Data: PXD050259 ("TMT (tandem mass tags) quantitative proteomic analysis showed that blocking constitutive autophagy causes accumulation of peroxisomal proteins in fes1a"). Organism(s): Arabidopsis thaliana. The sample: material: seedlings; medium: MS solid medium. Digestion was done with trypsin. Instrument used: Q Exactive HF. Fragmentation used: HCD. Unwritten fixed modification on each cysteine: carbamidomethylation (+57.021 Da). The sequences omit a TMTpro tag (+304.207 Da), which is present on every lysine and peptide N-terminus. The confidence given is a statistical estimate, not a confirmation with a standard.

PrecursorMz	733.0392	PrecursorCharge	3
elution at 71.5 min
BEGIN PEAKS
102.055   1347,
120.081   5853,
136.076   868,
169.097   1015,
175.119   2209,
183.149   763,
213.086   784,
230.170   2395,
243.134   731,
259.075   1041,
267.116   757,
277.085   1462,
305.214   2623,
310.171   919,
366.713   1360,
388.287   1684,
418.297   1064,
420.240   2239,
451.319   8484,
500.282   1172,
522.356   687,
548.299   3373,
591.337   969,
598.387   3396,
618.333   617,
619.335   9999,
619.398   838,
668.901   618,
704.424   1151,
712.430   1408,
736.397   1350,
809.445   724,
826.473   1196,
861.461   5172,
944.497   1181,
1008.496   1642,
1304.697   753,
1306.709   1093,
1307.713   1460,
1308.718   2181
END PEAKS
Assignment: DQALEM(ox)FSENNFK - 99%
PTMs: oxidation on M6
Monoisotopic mass: 2196.1018 Da
Error: -2.7 ppm
Bond coverage: 9 of 12
Residues the ladder does not order: L4-E5, F7-E9
Peak labels: 619.335 is b3+ | 451.319 is y1+ | 120.081 is Imm-F | 861.461 is b5+ | 598.387 is y2+ | 548.299 is b2+ | 305.214 is tag ion | 420.240 is b1+ | 1008.496 is b6+ | 277.085 is internal-EM(ox) | 712.430 is y3+ | 102.055 is Imm-E | 826.473 is y4+ | 944.497 is b6-CH4SO+ | 259.075 is internal-EM(ox)-H2O | 591.337 is a3+ | 243.134 is internal-LE | 809.445 is y4-NH3+